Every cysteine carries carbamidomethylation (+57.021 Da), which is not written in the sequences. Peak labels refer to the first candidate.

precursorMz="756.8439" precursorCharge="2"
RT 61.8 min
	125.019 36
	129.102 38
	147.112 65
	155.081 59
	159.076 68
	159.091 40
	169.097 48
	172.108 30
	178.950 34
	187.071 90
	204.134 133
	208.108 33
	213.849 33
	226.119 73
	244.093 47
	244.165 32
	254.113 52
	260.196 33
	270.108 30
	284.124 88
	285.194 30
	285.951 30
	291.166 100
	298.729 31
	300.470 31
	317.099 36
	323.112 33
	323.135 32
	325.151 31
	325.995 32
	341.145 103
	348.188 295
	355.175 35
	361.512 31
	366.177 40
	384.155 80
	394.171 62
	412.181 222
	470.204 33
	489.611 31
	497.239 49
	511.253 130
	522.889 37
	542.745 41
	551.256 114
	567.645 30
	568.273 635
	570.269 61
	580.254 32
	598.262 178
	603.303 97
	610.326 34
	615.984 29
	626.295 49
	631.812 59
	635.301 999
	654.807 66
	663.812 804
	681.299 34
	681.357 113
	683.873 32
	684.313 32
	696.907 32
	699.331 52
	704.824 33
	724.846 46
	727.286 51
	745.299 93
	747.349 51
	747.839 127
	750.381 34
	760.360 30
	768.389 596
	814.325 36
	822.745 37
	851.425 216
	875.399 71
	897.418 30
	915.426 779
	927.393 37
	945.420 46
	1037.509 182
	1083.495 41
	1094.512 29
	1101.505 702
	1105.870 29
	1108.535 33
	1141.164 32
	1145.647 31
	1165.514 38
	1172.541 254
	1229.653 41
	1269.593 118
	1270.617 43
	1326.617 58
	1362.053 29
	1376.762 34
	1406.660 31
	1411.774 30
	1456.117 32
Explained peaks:
147.112	y1 +K
204.134	y2 +G
291.166	y3 +S
348.188	y4 +G
511.253	y5 +Y
568.273	y6 +G
681.357	y7 +I
768.389	y8 +S
915.426	y9 +M(ox)
1101.505	y10 +W
551.256	y10^2
1172.541	y11 +A
1269.593	y12 +P
635.301	y12^2
1326.617	y13 +G
663.812	y13^2
699.331	y14^2 +A
187.071	b2 +DA
244.093	b3 +G
341.145	b4 +P
412.181	b5 +A
598.262	b6 +W
745.299	b7 +M(ox)
945.420	b9 +SI
129.102	y1-H2O
750.381	y8-H2O
851.425	y9-CH4SO
897.418	y9-H2O
1037.509	y10-CH4SO
1083.495	y10-H2O
542.745	y10-NH3^2
603.303	y12-CH4SO^2
626.295	y12-H2O^2
631.812	y13-CH4SO^2
654.807	y13-H2O^2
323.135	b4-H2O
394.171	b5-H2O
580.254	b6-H2O
681.299	b7-CH4SO
727.286	b7-H2O
814.325	b8-H2O
159.076	a2
570.269	a6
724.846	prec-CH4SO^2
747.839	prec-H2O^2
155.081	GP internal
169.097	PA internal
226.119	AGP internal
355.175	PAW internal
159.091	imm. W
Proposed peptide: DAGPAWM(ox)SIGYGSGK
Match confidence: confident
Close rivals: n/a
PTMs: oxidation on M7
Monoisotopic mass: 1511.6715 Da
Precursor error: +1.2 ppm
Stretches of unproven order: none

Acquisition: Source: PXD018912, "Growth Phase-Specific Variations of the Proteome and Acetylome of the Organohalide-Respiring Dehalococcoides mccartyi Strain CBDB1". Origin (species): Dehalococcoides mccartyi CBDB1. The sample: strain: CBDB1; material: cells; medium: carbonate-buffered synthetic medium with acetate, hydrogen and 1,2,3-trichlorobenzene. The protein sample was treated with trypsin for digestion.